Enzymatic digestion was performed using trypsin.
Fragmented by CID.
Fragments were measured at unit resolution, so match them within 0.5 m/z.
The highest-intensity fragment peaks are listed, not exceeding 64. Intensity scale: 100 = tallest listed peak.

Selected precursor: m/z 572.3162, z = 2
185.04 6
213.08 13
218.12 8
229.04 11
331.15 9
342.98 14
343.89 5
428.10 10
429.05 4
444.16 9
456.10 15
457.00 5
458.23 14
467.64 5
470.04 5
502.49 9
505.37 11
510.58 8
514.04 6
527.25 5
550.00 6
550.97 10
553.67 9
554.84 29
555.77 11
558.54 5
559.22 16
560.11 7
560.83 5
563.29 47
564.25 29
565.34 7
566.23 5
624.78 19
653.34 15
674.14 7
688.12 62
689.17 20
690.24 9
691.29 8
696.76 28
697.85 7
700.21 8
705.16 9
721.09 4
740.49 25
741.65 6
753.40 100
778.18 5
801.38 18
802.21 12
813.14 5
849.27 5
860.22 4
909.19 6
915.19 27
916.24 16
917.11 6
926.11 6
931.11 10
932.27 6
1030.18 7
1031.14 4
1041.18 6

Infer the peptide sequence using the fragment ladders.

The precursor at m/z 572.3162 with charge 2+ has a neutral mass of 1142.618 Da.

Start at 19.018 (water plus a proton) and follow the y series from the C-terminus:
y2 218.12: +199.10 = tentatively A + K/Q, order unknown
y3 331.15: +113.03 = L/I
y4 444.16: +113.01 = L/I
y5 559.22: +115.06 = D
y6 688.12: +128.90 = E
y7 801.38: +113.26 = L/I
How far from the last y ion to MH+? 342.25 = tentatively R + W, order unknown

Starting from a proton (1.007), the b series reads from the N-terminus:
b2 229.04: +228.03 = tentatively D + L/I, or E + V, or M + P, or N + N, order unknown
b3 342.98: +113.94 = N
b4 456.10: +113.12 = L/I
b6 700.21: +244.11 = tentatively D + E, or F + P, or L/I + M, or M(+15.99) + P, order unknown
b7 813.14: +112.93 = L/I
Remainder from the last b ion to MH+ minus water: 312.47 = possibly R + R

What the steps support is [228.03 Da]NLEDLL[199.10 Da]; they leave the rest open. Any L could be I.

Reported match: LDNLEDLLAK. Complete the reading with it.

Gap 228.03 -> LD (228.111)
Gap 199.10 -> AK (199.132)
Peptide mass: 1142.618 Da (calculated).

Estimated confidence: very high
Annotation:
| m/z | ion |
|---|---|
| 218.12 | y2 |
| 331.15 | y3 |
| 444.16 | y4 |
| 559.22 | y5 |
| 688.12 | y6 |
| 801.38 | y7 |
| 458.23 | y8^2+ |
| 229.04 | b2 |
| 342.98 | b3 |
| 456.10 | b4 |
| 700.21 | b6 |
| 813.14 | b7 |
| 428.10 | a4 |
| 563.29 | p-H2O^2+ |
| 457.00 | b4 13C |
| 560.11 | y5 13C |
| 689.17 | y6 13C |
| 802.21 | y7 13C |